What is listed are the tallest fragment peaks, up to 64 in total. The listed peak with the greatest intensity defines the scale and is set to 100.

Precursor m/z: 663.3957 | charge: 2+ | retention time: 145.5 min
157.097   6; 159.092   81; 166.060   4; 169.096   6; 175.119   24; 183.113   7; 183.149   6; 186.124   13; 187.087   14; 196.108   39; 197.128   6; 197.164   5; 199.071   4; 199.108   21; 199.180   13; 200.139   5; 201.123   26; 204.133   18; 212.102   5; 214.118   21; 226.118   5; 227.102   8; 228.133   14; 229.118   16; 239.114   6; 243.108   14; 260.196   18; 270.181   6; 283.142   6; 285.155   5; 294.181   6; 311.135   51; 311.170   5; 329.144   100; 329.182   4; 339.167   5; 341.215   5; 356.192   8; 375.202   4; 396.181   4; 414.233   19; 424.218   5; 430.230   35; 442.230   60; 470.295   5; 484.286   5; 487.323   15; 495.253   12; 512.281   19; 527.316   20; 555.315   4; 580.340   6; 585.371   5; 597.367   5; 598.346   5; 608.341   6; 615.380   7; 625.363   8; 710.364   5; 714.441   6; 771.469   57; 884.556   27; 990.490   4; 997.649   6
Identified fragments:
y2 260.196
y4 487.323
y5 615.380
y6 714.441
y7 771.469
y8 884.556
y9 997.649
b2 214.118
b3 329.144
b4 442.230
b5 555.315
y4-NH3 470.295
y5-NH3 598.346
b2-H2O 196.108
b3-H2O 311.135
b4-H2O 424.218
a2 186.124
a4 414.233
a5 527.316
internal GV 157.097
internal VQ-CO 200.139
internal DL-CO 201.123
internal VQ 228.133
internal DL 229.118
internal QN 243.108
internal IGV 270.181
internal GVQ 285.155
internal NLL 341.215
internal QNL 356.192
Interpretation: [Formyl]-GKDLIGVQNLLK
Probability: 0.80
Alternative assignments: GK[Formyl]DLIGVQNLLK 0.05
The fragments leave the site open.
Neutral mass: 1324.777 Da

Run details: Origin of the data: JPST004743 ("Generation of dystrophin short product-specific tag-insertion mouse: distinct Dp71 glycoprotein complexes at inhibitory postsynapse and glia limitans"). Species sampled: Mus musculus. Peptides were generated by digestion with trypsin. Precursors were fragmented using HCD; instrument: Q Exactive.